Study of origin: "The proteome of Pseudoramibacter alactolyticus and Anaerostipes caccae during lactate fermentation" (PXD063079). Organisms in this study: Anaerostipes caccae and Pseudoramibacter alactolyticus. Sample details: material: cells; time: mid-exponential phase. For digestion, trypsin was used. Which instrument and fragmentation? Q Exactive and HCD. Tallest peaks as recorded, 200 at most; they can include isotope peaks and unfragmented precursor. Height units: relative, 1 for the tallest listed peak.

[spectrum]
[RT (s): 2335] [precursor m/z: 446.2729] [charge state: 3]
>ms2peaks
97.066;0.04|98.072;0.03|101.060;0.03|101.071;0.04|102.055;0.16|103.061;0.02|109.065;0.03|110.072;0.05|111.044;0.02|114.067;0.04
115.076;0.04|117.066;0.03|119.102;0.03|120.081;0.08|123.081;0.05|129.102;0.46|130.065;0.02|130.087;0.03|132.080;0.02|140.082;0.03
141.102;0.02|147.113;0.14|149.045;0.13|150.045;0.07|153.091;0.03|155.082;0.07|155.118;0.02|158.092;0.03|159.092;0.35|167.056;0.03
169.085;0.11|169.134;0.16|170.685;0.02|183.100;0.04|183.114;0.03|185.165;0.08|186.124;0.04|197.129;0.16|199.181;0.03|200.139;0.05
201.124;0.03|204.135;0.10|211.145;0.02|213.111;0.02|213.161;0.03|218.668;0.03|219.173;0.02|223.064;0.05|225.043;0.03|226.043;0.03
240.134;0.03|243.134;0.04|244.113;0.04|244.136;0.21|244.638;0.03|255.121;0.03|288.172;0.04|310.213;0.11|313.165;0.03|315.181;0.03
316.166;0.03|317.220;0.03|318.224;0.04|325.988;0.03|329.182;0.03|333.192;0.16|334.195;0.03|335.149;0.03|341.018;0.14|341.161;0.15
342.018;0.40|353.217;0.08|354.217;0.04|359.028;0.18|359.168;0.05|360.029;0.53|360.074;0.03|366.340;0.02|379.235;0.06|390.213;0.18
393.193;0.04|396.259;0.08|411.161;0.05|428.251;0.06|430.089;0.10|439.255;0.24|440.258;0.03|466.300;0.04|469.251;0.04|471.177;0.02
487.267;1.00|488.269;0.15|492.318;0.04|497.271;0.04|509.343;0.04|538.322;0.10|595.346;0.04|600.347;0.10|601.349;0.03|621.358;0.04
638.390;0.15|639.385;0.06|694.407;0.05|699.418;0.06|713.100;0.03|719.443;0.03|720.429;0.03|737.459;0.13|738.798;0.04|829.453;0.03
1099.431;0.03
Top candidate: AKPVIEVLPGWK, 99%
Modified residues: none
Formula: C65H105N15O15
Calculated monoisotopic mass: 1335.7915 Da
Matched intensity: 50%
Cleavages seen: 9 of 11
Marked peaks: y4 487.267, y1-H2O 129.102, imm(W) 159.092, internal PVIE 439.255, y4++ 244.136, y3 390.213, imm(E) 102.055, y2 333.192, b6 638.390, internal PGW 341.161, y4 isotope 488.269, y1 147.113, b7 737.459, internal PVI 310.213, y5 600.347, internal PVIEV 538.322, b4 396.259, b4-NH3 379.235, y6 699.418, b2 200.139, b5 509.343, b5-NH3 492.318, b6-NH3 621.358, internal PVIE isotope 440.258, y2 isotope 334.195, y2-H2O 315.181, y1-NH3 130.087, y5 isotope 601.349, b2-NH3 183.114, y4++ isotope 244.638, y2-NH3 316.166, b7-NH3 720.429, b7-H2O 719.443